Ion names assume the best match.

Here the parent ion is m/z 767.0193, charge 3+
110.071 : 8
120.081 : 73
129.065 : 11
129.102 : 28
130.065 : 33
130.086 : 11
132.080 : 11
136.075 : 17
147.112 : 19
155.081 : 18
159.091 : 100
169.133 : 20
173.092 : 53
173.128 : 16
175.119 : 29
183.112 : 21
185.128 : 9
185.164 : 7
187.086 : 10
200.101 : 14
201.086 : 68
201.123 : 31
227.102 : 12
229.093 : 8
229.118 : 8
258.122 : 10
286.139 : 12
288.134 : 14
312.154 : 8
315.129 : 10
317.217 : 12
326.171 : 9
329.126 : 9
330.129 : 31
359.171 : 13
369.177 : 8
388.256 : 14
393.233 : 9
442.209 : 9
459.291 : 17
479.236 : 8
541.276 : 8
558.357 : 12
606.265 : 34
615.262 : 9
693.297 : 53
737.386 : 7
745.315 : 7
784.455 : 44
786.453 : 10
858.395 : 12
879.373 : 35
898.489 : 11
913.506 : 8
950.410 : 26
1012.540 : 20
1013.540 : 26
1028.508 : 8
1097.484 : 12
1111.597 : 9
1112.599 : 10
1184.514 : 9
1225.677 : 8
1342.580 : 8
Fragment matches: y1 +R at 175.119, y5 at 606.265, y6 +S at 693.297, y7 +W at 879.373, y8 +A at 950.410, y9 +F at 1097.484, y10 +S at 1184.514, y12 +AS at 1342.580, b2 +LS at 201.123, b7 at 745.315, b8 +L at 858.395, b10 +VA at 1028.508, b2-H2O at 183.112, b3-H2O at 312.154, a2 at 173.128, PC(+57.02)A internal at 329.126, PC(+57.02)AL internal at 442.209, PC(+57.02)ALV internal at 541.276, F immonium at 120.081, W immonium at 159.091
Best match: LSESPC(+57.02)ALVASSFAWSGNMER, near certain
Mods: carbamidomethylation on C6
Elemental formula: C98H151N27O33S2
Calculated mass: 2298.0409 Da
Precursor mass error: -2.1 ppm
Cleavages seen: 12 of 20
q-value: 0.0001
Residues the ladder does not order: L1-S2, E3-A7, G17-E20

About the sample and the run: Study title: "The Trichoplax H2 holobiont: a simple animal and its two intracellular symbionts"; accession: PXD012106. The origin of the sample is Trichoplax sp. H2. Recorded for this sample: material: whole animals. The peptides come from proteins digested with trypsin. Instrument: Q Exactive, HCD.